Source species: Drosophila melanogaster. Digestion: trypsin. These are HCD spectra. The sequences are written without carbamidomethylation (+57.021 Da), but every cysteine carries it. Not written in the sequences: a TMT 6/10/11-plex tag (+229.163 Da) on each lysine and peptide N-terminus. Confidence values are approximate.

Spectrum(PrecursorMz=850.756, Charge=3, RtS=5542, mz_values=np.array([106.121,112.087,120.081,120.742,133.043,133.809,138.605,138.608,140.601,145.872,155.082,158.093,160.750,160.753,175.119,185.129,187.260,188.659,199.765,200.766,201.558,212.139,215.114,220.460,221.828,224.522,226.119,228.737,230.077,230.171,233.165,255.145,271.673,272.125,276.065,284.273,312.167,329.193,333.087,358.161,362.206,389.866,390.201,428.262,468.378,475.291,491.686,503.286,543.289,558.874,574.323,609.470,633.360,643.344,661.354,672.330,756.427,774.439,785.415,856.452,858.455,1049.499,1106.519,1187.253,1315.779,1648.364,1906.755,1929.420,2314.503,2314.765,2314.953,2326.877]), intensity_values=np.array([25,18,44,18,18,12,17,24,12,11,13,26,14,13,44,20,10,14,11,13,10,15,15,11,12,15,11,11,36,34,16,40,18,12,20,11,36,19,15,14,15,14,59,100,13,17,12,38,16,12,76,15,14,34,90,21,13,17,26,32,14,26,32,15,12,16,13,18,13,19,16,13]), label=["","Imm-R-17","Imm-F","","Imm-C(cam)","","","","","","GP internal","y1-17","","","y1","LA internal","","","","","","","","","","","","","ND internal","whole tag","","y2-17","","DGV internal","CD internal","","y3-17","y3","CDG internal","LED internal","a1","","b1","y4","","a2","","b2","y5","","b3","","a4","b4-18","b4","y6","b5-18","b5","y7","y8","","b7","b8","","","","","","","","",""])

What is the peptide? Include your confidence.
CLASLCDGVNDFIALEDVGPR
Confidence in the match: 0.99

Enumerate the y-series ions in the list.
y1, y3, y4, y5, y6, y7 and y8.